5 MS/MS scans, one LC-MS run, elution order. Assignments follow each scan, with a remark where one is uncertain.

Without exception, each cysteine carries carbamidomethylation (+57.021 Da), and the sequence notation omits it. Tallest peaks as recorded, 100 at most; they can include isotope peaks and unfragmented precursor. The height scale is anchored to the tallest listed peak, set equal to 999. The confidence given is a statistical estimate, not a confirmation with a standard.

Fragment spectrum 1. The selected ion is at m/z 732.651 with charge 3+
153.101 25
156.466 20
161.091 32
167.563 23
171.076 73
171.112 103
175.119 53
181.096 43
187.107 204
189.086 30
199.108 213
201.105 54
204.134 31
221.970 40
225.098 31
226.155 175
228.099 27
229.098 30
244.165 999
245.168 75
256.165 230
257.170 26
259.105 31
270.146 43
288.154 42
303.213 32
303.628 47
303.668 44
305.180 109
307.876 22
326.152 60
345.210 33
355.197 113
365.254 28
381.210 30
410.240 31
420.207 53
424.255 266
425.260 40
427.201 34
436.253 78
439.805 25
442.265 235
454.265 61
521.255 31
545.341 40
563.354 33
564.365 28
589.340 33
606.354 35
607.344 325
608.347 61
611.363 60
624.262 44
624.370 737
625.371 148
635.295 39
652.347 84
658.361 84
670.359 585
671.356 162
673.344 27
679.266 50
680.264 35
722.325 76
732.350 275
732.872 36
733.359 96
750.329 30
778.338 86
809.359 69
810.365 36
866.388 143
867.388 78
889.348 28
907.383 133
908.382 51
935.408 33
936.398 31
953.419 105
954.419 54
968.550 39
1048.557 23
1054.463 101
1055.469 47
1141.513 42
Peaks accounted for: no ion series assigned
Rank 1: no reliable match
Observed mass: 2194.931 Da

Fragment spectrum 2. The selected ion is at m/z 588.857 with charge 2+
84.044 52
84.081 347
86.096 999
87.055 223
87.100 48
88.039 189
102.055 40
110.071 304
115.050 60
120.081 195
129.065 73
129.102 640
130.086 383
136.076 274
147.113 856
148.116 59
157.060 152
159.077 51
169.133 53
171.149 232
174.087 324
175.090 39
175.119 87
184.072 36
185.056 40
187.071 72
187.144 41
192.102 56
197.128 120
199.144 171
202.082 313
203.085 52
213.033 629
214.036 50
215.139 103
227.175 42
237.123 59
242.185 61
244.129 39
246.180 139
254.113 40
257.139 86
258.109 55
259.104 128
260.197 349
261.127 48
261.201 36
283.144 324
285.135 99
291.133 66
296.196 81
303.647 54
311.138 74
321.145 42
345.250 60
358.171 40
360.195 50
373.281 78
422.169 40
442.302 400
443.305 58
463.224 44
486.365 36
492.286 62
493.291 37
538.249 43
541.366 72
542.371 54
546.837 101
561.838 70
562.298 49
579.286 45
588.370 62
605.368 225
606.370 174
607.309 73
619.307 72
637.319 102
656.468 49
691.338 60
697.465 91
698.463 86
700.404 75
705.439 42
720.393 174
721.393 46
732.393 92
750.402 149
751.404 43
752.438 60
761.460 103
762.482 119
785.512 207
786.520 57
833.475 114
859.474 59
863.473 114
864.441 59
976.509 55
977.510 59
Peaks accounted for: no ion series assigned
Rank 1: unknown
Observed mass: 1175.699 Da

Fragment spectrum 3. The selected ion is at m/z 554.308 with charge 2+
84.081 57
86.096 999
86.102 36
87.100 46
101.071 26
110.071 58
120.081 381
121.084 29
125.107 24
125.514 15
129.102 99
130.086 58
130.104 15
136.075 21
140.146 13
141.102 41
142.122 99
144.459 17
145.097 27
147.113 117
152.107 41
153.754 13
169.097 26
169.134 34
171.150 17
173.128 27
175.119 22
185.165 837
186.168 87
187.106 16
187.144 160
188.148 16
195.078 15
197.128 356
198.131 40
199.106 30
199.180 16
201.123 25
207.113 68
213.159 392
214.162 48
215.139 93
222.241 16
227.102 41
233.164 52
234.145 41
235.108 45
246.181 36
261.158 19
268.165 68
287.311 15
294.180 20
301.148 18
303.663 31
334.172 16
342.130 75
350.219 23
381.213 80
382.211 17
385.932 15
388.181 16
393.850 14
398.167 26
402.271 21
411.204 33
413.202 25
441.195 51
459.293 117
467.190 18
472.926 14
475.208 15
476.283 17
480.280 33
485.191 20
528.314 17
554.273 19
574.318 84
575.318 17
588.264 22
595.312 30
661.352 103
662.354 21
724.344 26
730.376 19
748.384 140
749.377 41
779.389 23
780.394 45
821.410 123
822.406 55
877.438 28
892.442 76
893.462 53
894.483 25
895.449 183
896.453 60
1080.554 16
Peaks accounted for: no ion series assigned
Rank 1: unassigned
Observed mass: 1106.601 Da

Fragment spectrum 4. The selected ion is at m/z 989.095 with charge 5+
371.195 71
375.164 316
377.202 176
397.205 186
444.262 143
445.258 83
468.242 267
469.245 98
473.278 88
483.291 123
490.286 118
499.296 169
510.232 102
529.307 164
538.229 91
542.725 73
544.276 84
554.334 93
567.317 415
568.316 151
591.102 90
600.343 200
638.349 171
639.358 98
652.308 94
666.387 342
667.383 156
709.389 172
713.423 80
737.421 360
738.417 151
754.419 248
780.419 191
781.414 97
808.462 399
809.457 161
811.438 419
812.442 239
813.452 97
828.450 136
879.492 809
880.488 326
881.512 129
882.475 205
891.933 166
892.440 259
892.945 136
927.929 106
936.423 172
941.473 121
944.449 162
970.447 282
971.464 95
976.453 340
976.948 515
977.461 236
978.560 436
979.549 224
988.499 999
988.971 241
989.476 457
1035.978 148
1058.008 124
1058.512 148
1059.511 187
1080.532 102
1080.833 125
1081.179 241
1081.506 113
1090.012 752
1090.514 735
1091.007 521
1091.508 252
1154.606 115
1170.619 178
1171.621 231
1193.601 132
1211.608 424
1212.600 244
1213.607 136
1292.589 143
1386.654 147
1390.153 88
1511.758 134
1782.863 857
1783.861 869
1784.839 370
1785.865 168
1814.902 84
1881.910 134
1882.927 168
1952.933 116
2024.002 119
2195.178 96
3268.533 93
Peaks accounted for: no ion series assigned
Rank 1: no peptide assigned
Observed mass: 4940.439 Da

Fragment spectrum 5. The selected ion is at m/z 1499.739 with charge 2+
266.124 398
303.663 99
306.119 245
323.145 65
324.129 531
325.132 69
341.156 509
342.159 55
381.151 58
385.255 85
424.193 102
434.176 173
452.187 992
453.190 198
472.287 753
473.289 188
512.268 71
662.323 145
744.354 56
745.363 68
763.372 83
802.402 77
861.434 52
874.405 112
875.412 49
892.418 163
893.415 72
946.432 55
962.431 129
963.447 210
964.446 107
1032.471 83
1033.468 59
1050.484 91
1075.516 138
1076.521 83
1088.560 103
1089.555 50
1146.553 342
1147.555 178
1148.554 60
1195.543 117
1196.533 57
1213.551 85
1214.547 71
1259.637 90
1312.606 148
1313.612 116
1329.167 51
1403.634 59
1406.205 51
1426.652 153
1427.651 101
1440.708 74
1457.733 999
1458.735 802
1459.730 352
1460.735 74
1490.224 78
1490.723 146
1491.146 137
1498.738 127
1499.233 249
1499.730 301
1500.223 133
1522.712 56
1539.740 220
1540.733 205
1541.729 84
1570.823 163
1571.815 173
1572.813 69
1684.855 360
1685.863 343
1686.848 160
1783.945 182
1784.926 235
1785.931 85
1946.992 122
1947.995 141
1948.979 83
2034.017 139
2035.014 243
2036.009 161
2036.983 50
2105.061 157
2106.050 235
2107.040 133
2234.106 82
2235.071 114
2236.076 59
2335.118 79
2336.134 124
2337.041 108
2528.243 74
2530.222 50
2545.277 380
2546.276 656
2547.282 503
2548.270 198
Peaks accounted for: no ion series assigned
Rank 1: unidentified
Observed mass: 2997.463 Da
Seems to contain ions of: ADHQPLTEASYVNLPTIALCNTDSPLR, 2+, precursor 1498.73. Ions: 324.129 (b3+); 385.255 (y3+); 452.187 (b4+); 472.287 (y4+); 662.323 (b6+); 763.372 (b7+); 802.402 (y7+); 892.418 (b8+); 962.431 (y8+); 963.447 (b9+); 1050.484 (b10+); 1075.516 (y9+); 1146.553 (y10+); 1213.551 (b11+); 1259.637 (y11+); 1426.652 (b13+); 1457.733 (y13+); 1539.740 (b14+); 1570.823 (y14+); 1783.945 (y16+); 1946.992 (y17+); 2105.061 (y19+); 2234.106 (y20+)

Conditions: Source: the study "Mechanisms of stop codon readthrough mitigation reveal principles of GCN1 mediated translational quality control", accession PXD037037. The study's record names Caenorhabditis elegans and Homo sapiens. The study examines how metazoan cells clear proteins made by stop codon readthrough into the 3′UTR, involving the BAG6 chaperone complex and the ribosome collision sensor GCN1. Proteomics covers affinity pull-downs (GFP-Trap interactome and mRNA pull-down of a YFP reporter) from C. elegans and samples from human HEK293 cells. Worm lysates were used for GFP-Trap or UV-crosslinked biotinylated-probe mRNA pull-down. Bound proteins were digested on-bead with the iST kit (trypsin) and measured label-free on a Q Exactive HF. The protein sample was treated with trypsin for digestion. These are HCD spectra acquired on Q Exactive HF.